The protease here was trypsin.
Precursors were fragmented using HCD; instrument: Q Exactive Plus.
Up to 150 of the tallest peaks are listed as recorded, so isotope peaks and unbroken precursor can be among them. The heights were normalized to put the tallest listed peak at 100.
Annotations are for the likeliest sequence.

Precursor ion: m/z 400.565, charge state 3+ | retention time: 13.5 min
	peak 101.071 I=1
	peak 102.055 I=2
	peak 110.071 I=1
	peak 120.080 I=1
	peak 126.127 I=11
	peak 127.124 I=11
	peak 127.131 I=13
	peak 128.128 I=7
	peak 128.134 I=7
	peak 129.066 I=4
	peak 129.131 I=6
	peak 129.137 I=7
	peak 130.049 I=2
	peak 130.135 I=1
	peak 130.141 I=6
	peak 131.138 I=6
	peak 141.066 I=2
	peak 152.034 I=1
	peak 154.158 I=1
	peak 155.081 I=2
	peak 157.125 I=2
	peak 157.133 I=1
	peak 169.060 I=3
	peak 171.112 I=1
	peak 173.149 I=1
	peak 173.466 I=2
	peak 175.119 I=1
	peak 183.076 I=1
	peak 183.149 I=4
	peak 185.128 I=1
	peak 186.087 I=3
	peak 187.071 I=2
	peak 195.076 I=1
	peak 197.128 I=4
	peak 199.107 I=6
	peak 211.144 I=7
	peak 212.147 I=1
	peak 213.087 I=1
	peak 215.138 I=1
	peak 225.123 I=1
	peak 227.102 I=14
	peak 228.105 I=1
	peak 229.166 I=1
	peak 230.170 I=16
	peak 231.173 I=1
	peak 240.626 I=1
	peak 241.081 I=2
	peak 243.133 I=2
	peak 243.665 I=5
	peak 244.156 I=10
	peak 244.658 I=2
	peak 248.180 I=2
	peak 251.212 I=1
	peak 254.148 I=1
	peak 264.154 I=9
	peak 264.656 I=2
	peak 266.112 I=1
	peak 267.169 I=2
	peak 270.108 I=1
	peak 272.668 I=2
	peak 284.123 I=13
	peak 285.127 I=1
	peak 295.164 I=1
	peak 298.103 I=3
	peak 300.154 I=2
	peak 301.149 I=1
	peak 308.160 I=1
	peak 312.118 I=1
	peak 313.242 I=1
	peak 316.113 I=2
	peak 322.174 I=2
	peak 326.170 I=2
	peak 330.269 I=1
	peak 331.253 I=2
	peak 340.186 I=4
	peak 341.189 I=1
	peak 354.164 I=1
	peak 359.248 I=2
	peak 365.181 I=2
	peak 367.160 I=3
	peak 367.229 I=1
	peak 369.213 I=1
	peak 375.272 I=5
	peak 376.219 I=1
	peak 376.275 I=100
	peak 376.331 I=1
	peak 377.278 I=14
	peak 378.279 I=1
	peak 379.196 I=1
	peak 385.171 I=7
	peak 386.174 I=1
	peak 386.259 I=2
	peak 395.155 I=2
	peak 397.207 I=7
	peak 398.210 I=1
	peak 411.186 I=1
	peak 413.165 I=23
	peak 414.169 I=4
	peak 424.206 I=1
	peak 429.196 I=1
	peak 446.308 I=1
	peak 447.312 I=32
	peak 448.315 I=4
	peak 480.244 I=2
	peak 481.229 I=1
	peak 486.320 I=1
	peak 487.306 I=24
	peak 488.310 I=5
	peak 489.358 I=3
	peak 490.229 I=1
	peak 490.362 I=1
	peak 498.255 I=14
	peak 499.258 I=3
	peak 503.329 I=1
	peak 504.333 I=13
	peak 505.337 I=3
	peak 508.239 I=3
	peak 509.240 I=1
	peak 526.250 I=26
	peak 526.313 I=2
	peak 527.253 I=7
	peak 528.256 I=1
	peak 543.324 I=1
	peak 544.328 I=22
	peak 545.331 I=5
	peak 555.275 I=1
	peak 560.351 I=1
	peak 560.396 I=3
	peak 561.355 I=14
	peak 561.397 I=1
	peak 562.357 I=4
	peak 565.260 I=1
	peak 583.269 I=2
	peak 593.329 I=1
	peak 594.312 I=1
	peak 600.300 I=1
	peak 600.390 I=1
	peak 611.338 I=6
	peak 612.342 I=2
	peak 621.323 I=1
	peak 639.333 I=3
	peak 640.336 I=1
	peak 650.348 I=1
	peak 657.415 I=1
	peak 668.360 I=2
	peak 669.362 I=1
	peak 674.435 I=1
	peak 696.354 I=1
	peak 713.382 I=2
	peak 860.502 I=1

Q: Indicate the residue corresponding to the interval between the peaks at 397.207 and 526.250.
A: A gap of 129.043 fits glutamate (E), residue mass 129.043.

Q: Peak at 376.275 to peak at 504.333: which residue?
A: A gap of 128.058 fits glutamine (Q), residue mass 128.059.

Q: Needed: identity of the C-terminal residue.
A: K = lysine.

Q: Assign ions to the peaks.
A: 376.275 -> y1 +K(+229.16), 504.333 -> y2 +Q, 561.355 -> y3 +G, 674.435 -> y4 +L, 860.502 -> y6 +GE, 211.144 -> b2 +LP, 340.186 -> b3 +E, 397.207 -> b4 +G, 526.250 -> b5 +E, 639.333 -> b6 +L, 696.354 -> b7 +G, 359.248 -> y1-NH3, 486.320 -> y2-H2O, 487.306 -> y2-NH3, 244.156 -> y2-NH3++, 544.328 -> y3-NH3, 272.668 -> y3-NH3++, 657.415 -> y4-NH3, 322.174 -> b3-H2O, 379.196 -> b4-H2O, 508.239 -> b5-H2O, 621.323 -> b6-H2O, 183.149 -> a2, 369.213 -> a4, 498.255 -> a5, 611.338 -> a6, 668.360 -> a7, 169.060 -> EG-H2O internal, 171.112 -> LG internal, 186.087 -> GQ internal, 187.071 -> EG internal, 199.107 -> PE-CO internal, 215.138 -> EL-CO internal, 225.123 -> EL-H2O internal, 227.102 -> PE internal, 243.133 -> EL internal, 266.112 -> PEG-H2O internal, 284.123 -> PEG internal, 298.103 -> EGE-H2O internal, 300.154 -> GEL internal, 316.113 -> EGE internal, 413.165 -> PEGE internal, 429.196 -> EGEL internal, 583.269 -> PEGELG internal, 101.071 -> Q immonium, 102.055 -> E immonium, 230.170 -> cleaved tag, 126.127 -> reporter ion, 127.124 -> reporter ion, 127.131 -> reporter ion, 128.128 -> reporter ion, 128.134 -> reporter ion, 129.131 -> reporter ion, 129.137 -> reporter ion, 130.135 -> reporter ion, 130.141 -> reporter ion, 131.138 -> reporter ion, 212.147 -> b2 13C, 228.105 -> PE internal 13C, 231.173 -> cleaved tag 13C, 244.658 -> y2-NH3++ 13C, 285.127 -> PEG internal 13C, 341.189 -> b3 13C, 377.278 -> y1 13C, 378.279 -> y1 13C2, 398.210 -> b4 13C, 414.169 -> PEGE internal 13C, 488.310 -> y2-NH3 13C, 499.258 -> a5 13C, 505.337 -> y2 13C, 509.240 -> b5-H2O 13C, 527.253 -> b5 13C, 528.256 -> b5 13C2, 545.331 -> y3-NH3 13C, 562.357 -> y3 13C, 612.342 -> a6 13C, 640.336 -> b6 13C, 669.362 -> a7 13C

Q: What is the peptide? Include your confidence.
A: LPEGELGQK(+229.16)
Certainty: almost certain, 99%

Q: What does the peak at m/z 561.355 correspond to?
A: Ion: y3. m/z: 561.355. Corresponds to the last 3 residues (GQK), charge 1+.